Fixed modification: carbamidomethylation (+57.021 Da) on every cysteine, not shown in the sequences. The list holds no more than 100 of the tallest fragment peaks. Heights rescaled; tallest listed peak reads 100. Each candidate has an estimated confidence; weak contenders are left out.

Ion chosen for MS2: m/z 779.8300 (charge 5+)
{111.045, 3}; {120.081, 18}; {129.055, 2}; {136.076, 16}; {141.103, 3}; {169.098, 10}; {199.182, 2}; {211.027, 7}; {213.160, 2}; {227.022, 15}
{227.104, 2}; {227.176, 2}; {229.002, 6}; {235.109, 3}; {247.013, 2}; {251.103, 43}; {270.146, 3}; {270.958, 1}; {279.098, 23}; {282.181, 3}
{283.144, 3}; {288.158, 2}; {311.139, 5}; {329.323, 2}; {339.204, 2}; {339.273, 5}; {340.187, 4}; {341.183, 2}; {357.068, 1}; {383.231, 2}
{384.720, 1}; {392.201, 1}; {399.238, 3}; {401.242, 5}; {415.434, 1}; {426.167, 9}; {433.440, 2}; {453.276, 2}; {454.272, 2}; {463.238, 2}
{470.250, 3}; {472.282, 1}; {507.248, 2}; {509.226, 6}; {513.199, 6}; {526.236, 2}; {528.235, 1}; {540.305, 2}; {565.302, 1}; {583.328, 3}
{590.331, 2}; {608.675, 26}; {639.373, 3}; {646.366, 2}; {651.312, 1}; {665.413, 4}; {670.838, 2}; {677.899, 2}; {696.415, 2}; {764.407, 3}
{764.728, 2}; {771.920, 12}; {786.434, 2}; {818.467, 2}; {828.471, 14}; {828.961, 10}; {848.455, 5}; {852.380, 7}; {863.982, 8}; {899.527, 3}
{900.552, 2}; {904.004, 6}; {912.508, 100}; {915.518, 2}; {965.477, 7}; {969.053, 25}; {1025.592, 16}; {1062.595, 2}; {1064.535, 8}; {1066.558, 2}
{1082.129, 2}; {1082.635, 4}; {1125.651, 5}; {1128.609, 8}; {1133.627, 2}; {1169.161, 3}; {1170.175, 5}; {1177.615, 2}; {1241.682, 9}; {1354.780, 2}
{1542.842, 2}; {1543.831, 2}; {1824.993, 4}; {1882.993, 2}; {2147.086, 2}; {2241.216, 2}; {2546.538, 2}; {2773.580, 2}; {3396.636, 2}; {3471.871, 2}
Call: DYFSPELLVLYFASSLIIPAIGMIIYFARKANMK
Probability correct: 0.99
Lower-ranked matches: -
Elemental formula: C187H288N40O46S2
Calculated mass: 3894.0868 Da
Bond coverage: 22 of 33
Protein: Vascular cell adhesion protein 1 (VCAM1, P19320)
Protein positions: 693-726
Taxon: Homo sapiens
Observed mass: 3894.114 Da
Order not fixed by the main ion series: D1-Y2, P5-L7, Y11-A13, G22-M23, Y26-F27, A28-K30, N32-K34
Peak labels: y3 = 392.201, y4 = 463.238, y7 = 818.467, y9 = 1128.609, y10 = 1241.682, y11 = 1354.780, y11^2+ = 677.899, y13 = 1542.842, y13^2+ = 771.920, y14^2+ = 828.471, y15^2+ = 863.982, y16^2+ = 912.508, y16^3+ = 608.675, y17^2+ = 969.053, y17^3+ = 646.366, y18^2+ = 1025.592, y19^2+ = 1082.129, y20^2+ = 1125.651, y21^2+ = 1169.161, b2 = 279.098, b3 = 426.167, b4 = 513.199, b7 = 852.380, b8 = 965.477, b9 = 1064.535, b10 = 1177.615, y16-17^2+ = 904.004, a2 = 251.103, int PA-28 = 141.103, int PA = 169.098, int LL-28 = 199.182, int LV = 213.160, int PE = 227.104, int LL = 227.176, int FS = 235.109, int SSL-18 = 270.146, int IPA = 282.181, int YF-28 = 283.144, int SSL = 288.158, int YF = 311.139, int PAIG = 339.204, int PEL = 340.187, int SSLI = 401.242, int PAIGMI = 583.328, Imm-F = 120.081, Imm-Y = 136.076, y19^2+ isotope = 1082.635

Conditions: The sample comes from Homo sapiens. Digestion enzyme: trypsin. Which fragmentation method? HCD.